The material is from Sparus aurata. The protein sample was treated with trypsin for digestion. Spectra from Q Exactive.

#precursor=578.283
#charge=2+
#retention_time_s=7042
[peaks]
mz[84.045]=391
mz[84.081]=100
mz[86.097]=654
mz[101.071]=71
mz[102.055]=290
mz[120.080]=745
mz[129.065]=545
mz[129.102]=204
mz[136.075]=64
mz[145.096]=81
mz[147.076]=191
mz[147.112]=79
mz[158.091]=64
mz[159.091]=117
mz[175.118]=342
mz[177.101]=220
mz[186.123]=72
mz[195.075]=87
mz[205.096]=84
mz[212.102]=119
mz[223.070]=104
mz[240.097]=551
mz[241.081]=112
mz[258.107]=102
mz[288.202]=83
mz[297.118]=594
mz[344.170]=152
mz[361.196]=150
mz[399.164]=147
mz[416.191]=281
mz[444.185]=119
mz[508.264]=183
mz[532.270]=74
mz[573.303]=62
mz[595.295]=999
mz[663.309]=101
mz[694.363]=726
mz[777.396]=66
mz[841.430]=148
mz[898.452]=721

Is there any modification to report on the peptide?
No, nothing to report.

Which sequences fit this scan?
EQGFVSFWR, probability 0.99

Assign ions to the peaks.
  175.118 y1 +R
  361.196 y2 +W
  508.264 y3 +F
  595.295 y4 +S
  694.363 y5 +V
  841.430 y6 +F
  898.452 y7 +G
  258.107 b2 +EQ
  158.091 y1-17
  344.170 y2-17
  240.097 b2-18
  241.081 b2-17
  297.118 b3-18
  444.185 b4-18
  102.055 a1
  177.101 internal GF-28
  205.096 internal GF
  84.045 imm(E-18)
  101.071 imm(Q)
  120.080 imm(F)
  159.091 imm(W)

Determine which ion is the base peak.
It is y4 at m/z 595.295: the last 4 residues (SFWR), charge 1+.

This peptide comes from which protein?
ADP/ATP translocase (si:dkey-251i10.1, A0A671YVT8), residues 64 to 72 (other genes whose proteins hold it: 1).

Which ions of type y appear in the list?
y1, y2, y3, y4, y5, y6 and y7.

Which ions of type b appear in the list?
b2.